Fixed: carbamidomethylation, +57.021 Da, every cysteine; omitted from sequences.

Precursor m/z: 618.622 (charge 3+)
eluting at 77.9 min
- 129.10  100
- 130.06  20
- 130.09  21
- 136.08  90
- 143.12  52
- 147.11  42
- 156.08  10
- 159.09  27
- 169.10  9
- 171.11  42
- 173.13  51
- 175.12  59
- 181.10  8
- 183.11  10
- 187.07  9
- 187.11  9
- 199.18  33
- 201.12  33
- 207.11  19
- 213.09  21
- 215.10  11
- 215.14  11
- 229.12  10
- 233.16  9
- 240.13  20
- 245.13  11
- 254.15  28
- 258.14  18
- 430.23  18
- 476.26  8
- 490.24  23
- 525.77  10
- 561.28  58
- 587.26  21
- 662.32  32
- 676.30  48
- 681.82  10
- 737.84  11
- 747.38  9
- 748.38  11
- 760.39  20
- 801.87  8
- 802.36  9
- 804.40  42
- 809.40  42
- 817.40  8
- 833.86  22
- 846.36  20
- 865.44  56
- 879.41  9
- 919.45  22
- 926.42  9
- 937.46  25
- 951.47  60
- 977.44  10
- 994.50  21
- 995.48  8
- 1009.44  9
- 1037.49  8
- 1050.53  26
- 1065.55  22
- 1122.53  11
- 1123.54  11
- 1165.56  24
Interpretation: VAQENM(ox)DVFKDAWER 0.99
Cleavages seen: 9 of 14 | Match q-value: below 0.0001 | Source protein: CTNNA (MEDL_25726, A0A8S3RZT4) | Residues: 390-404 | Species: Mytilus edulis | Observed mass: 1852.844 Da
Peak identities:
ion	m/z
a2	143.12
W immonium	159.09
b2	171.11
y1	175.12
y3	490.24
y8++	525.77
y4	561.28
y5	676.30
y6	804.40
y13-NH3++	833.86
y7	951.47
y8	1050.53
y9	1165.56

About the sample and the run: The sample under study is from Mytilus edulis. Digestive gland mitochondria; Pro-Q Diamond phosphoprotein enrichment; short SDS-PAGE, in-gel reduction, alkylation, trypsin digestion, StageTip cleanup; nano-LC reversed phase ESI-MS/MS on Q Exactive Plus, label-free. Sample conditions: material: digestive gland mitochondria; extract: phosphoprotein enrichment; treatment: hypoxia-reoxygenation (10 min anoxia, 15 min reoxygenation). Cleavage enzyme: trypsin.